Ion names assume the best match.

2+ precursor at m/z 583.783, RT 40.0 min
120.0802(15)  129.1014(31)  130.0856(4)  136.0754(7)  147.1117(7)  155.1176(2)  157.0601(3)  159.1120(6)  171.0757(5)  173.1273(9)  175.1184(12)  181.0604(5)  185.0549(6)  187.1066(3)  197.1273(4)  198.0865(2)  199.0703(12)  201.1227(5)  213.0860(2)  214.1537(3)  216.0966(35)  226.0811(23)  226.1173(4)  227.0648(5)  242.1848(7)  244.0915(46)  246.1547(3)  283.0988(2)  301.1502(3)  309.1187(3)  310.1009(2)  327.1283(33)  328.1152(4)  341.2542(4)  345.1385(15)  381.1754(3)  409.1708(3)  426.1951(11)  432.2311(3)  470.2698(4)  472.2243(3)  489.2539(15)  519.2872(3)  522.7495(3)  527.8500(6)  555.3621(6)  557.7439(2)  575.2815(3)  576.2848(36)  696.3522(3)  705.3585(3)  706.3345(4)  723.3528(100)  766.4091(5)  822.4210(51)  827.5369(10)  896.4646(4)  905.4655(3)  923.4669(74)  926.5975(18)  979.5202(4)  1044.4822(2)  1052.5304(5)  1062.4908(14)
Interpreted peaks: y1 +R = 175.1184, y2 +A = 246.1547, y3 +W = 432.2311, y4 +G = 489.2539, y5 +S = 576.2848, y6 +F = 723.3528, y7 +V = 822.4210, y8 +T = 923.4669, b2 +NE = 244.0915, b3 +T = 345.1385, y4-NH3 = 472.2243, y8-H2O = 905.4655, b2-H2O = 226.0811, b2-NH3 = 227.0648, b3-H2O = 327.1283, b3-NH3 = 328.1152, b4-H2O = 426.1951, a2 = 216.0966, internal-TV-CO = 173.1273, internal-TV = 201.1227, immonium F = 120.0802
Matches: {"NETVFSGWAR": "99%"}
Mods: none
Matched intensity: 68%
Backbone bonds with an ion: 8 of 9
Protein: Intron-binding protein aquarius (emb-4, Q9U1Q7)
Residues the ladder does not order: N1-E2

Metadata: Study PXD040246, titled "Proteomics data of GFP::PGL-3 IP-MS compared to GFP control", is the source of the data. The origin of the sample is Caenorhabditis elegans. Sample conditions: material: embryos; treatment: heat stress (26 °C); extract: GFP-Trap immunoprecipitation. Enzymatic digestion was performed using trypsin. Instrument and fragmentation method: Orbitrap Exploris 480, HCD.